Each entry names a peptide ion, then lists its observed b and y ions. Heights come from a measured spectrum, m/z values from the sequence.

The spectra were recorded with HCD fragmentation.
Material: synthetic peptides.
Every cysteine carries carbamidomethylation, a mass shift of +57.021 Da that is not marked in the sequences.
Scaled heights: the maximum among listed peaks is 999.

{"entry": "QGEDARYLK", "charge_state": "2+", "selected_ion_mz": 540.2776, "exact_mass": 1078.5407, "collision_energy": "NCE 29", "mzs": [147.113, 186.087, 260.197, 315.130, 325.703, 383.216, 410.683, 423.260, 430.157, 447.738, 467.225, 476.248, 579.361, 650.398, 765.425, 820.358, 894.468, 933.442, 951.489], "intensities": [999, 170, 215, 126, 494, 190, 40, 165, 77, 82, 872, 224, 156, 865, 439, 104, 352, 500, 596], "ann": ["y1", "b2", "y2", "b3", "y5++", "y6++", "b7++", "y3", "b4", "y7++", "b8++", "y8++", "y4", "y5", "y6", "b7", "y7", "b8", "y8"]}

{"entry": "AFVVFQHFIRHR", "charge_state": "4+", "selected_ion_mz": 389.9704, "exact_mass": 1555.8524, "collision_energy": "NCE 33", "mzs": [175.119, 219.113, 312.178, 364.719, 380.877, 415.221, 433.249, 488.756, 497.278, 570.812, 620.346, 669.881, 728.431, 829.436, 865.490], "intensities": [552, 130, 108, 65, 33, 67, 249, 99, 253, 999, 536, 60, 42, 55, 26], "ann": ["y1", "b2", "y2", "y5++", "y8+++", "b7++", "y6++", "b8++", "y7++", "y8++", "y9++", "y10++", "y5", "b7", "y6"]}

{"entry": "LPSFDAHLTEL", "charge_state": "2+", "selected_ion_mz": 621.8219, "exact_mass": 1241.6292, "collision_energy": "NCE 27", "mzs": [132.102, 211.144, 261.145, 298.176, 362.192, 384.687, 441.229, 445.245, 473.237, 475.276, 491.753, 516.753, 556.275, 560.271, 565.280, 612.335, 631.309, 683.372, 768.367, 798.399, 881.452, 945.468, 982.499, 1032.500, 1111.542, 1129.552], "intensities": [40, 123, 43, 36, 68, 54, 51, 8, 2, 22, 106, 11, 354, 28, 999, 34, 11, 34, 105, 39, 63, 53, 38, 192, 30, 91], "ann": ["y1", "b2", "y2", "b3", "y3", "b7++", "b8++", "b4", "y8++", "y4", "b9++", "y9++", "b10++", "b5", "y10++", "y5", "b6", "y6", "b7", "y7", "b8", "y8", "b9", "y9", "b10", "y10"]}

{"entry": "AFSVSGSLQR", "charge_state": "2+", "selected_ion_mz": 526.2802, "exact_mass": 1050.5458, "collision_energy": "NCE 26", "mzs": [175.119, 219.113, 303.178, 306.145, 324.177, 373.711, 405.213, 416.262, 417.227, 490.762, 492.245, 503.294, 560.315, 647.347, 746.416, 833.448, 980.516], "intensities": [28, 352, 26, 209, 17, 20, 30, 28, 55, 59, 34, 61, 339, 999, 256, 894, 4], "ann": ["y1", "b2", "y2", "b3", "y6++", "y7++", "b4", "y3", "y8++", "y9++", "b5", "y4", "y5", "y6", "y7", "y8", "y9"]}

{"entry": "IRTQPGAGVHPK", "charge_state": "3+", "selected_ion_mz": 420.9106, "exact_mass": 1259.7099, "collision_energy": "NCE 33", "mzs": [147.113, 244.166, 298.679, 381.224, 381.716, 499.299, 537.314, 608.352, 653.373, 665.373, 762.426], "intensities": [211, 400, 132, 191, 501, 999, 605, 423, 304, 443, 276], "ann": ["y1", "y2", "b5++", "y3", "y8++", "b4", "y5", "y6", "b6", "y7", "y8"]}

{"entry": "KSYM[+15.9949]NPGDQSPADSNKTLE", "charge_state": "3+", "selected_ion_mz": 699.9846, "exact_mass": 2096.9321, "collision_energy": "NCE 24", "mzs": [148.060, 261.145, 397.679, 455.192, 487.743, 519.221, 531.259, 562.737, 640.276, 729.839, 794.350, 806.389, 877.426, 909.377, 919.405, 974.479, 975.947, 1037.436, 1061.511, 1124.468], "intensities": [380, 100, 49, 112, 999, 95, 142, 422, 167, 101, 84, 184, 129, 131, 154, 672, 205, 143, 109, 274], "ann": ["y1", "y2", "b7++", "b8++", "y9++", "b9++", "y10++", "b10++", "b5", "y14++", "b7", "y7", "y8", "b8", "b17++", "y9", "b18++", "b9", "y10", "b10"]}

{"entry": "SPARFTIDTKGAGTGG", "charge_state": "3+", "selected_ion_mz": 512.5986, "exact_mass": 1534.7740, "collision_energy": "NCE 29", "mzs": [133.061, 185.092, 206.619, 234.108, 256.129, 280.153, 291.130, 324.669, 330.677, 387.219, 412.230, 419.188, 438.725, 444.732, 495.256, 547.283, 559.299, 559.304, 587.814, 623.333, 640.833, 648.331, 651.844, 660.346, 676.352, 702.367, 724.878, 730.878, 763.358, 773.430, 876.442, 888.457, 989.505, 1117.600], "intensities": [999, 174, 24, 112, 29, 42, 35, 10, 426, 105, 111, 93, 22, 182, 40, 161, 136, 136, 74, 85, 72, 351, 137, 779, 663, 141, 219, 59, 757, 247, 99, 250, 125, 12], "ann": ["y2", "b2", "b4++", "y3", "b3", "b5++", "y4", "y8++", "b6++", "b7++", "b4", "y6", "y10++", "b8++", "b9++", "y7", "b5", "b10++", "b11++", "b12++", "y13++", "y8", "b13++", "b6", "y14++", "b14++", "y15++", "b15++", "y9", "b7", "y10", "b8", "b9", "b10"]}

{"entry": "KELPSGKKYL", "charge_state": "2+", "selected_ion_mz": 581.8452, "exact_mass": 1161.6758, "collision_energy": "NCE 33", "mzs": [132.102, 258.145, 295.165, 371.229, 396.734, 423.260, 695.409, 740.430, 792.461, 868.525, 905.545, 1034.588], "intensities": [244, 167, 267, 541, 159, 214, 169, 281, 999, 255, 361, 240], "ann": ["y1", "b2", "y2", "b3", "y7++", "y3", "y6", "b7", "y7", "b8", "y8", "y9"]}

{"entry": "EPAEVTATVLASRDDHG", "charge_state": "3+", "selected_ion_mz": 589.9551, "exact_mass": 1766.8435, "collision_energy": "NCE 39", "mzs": [213.098, 227.103, 298.140, 328.125, 435.707, 485.241, 535.765, 571.283, 621.807, 686.285, 757.322, 870.406, 969.475, 1070.522, 1141.560, 1242.607], "intensities": [393, 101, 91, 101, 163, 108, 250, 171, 166, 294, 879, 999, 428, 360, 163, 136], "ann": ["y2", "b2", "b3", "y3", "y8++", "y9++", "y10++", "y11++", "y12++", "y6", "y7", "y8", "y9", "y10", "y11", "y12"]}

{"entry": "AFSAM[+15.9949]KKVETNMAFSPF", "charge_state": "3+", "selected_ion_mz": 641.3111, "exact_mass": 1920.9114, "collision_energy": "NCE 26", "mzs": [166.086, 219.113, 263.139, 306.145, 350.171, 377.182, 612.308, 677.828, 699.858, 713.347, 786.881, 830.397, 879.476], "intensities": [261, 35, 999, 42, 133, 26, 26, 54, 23, 94, 61, 239, 38], "ann": ["y1", "b2", "y2", "b3", "y3", "b4", "b11++", "b12++", "y12++", "b13++", "b14++", "b15++", "b8"]}

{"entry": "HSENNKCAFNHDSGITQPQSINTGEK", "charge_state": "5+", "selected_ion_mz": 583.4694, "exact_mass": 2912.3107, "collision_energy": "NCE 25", "mzs": [147.113, 225.098, 276.155, 331.179, 333.177, 354.141, 355.664, 374.695, 434.225, 435.680, 438.725, 447.191, 468.184, 471.198, 485.534, 487.251, 514.544, 533.552, 544.733, 548.267, 571.246, 582.227, 601.754, 604.929, 647.615, 661.352, 670.283, 679.966, 710.322, 727.797, 730.373, 748.384, 751.663, 771.313, 799.824, 856.366, 876.442, 906.890, 970.919, 973.495], "intensities": [22, 15, 9, 15, 29, 5, 7, 20, 47, 14, 4, 19, 8, 15, 63, 999, 23, 269, 15, 193, 323, 17, 6, 330, 311, 130, 13, 16, 11, 21, 19, 524, 8, 11, 96, 142, 58, 78, 28, 178], "ann": ["y1", "b2", "y2", "y6++", "y3", "b3", "b6++", "y7++", "y4", "b7++", "y8++", "b11+++", "b4", "b8++", "b12+++", "y9++", "b13+++", "b14+++", "b9++", "y5", "b15+++", "b5", "b10++", "b16+++", "b17+++", "y6", "b11++", "b18+++", "b6", "b12++", "y14++", "y7", "b20+++", "b13++", "b14++", "b15++", "y8", "b16++", "b17++", "y9"]}